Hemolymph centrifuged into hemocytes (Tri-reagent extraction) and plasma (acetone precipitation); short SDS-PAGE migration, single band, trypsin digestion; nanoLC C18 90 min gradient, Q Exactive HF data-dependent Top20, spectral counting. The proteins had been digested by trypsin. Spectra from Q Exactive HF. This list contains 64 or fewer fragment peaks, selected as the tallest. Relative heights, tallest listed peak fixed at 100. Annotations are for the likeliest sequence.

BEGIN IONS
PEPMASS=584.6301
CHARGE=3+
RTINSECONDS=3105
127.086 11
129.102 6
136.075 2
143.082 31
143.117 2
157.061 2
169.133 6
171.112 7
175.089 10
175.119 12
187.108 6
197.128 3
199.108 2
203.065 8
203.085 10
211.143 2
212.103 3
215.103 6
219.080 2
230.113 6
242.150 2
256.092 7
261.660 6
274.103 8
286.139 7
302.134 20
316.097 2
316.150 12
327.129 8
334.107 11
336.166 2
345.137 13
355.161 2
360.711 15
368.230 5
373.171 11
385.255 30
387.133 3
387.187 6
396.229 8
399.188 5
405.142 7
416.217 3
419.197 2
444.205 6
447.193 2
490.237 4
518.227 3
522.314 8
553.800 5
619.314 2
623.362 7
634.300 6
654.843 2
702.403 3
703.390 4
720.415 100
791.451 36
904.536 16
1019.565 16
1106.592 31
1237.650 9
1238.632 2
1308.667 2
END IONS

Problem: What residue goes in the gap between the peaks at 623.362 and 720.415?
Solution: The step is 97.053; proline (P) has residue mass 97.053 and matches it.

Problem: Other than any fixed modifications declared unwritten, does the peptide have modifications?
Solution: None.

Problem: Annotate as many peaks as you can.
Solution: 175.119 (y1); 385.255 (y3); 522.314 (y4); 261.660 (y4^2); 623.362 (y5); 720.415 (y6); 360.711 (y6^2); 791.451 (y7); 396.229 (y7^2); 904.536 (y8); 1019.565 (y9); 1106.592 (y10); 553.800 (y10^2); 619.314 (y11^2); 1308.667 (y12); 654.843 (y12^2); 143.082 (b2); 230.113 (b3); 345.137 (b4); 444.205 (b5); 368.230 (y3-NH3); 702.403 (y6-H2O); 703.390 (y6-NH3); 212.103 (b3-H2O); 327.129 (b4-H2O); 416.217 (a5); 143.117 (int(VA-CO)); 171.112 (int(VA)); 175.089 (int(AM-CO)); 187.108 (int(DV-CO)); 199.108 (int(PT)); 203.065 (int(SD)); 203.085 (int(AM)); 211.143 (int(PI)); 215.103 (int(DV)); 219.080 (int(MS)); 256.092 (int(ASD-H2O)); 274.103 (int(ASD)); 286.139 (int(DVA)); 302.134 (int(SDV)); 316.097 (int(MSD-H2O)); 316.150 (int(SDL)); 334.107 (int(MSD)); 336.166 (int(PTH)); 373.171 (int(ASDV)); 387.187 (int(SDLA)); 405.142 (int(AMSD)); 447.193 (int(MSDL))

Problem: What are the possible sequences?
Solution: {"AASDVAMSDLAPTHPIR": 0.99}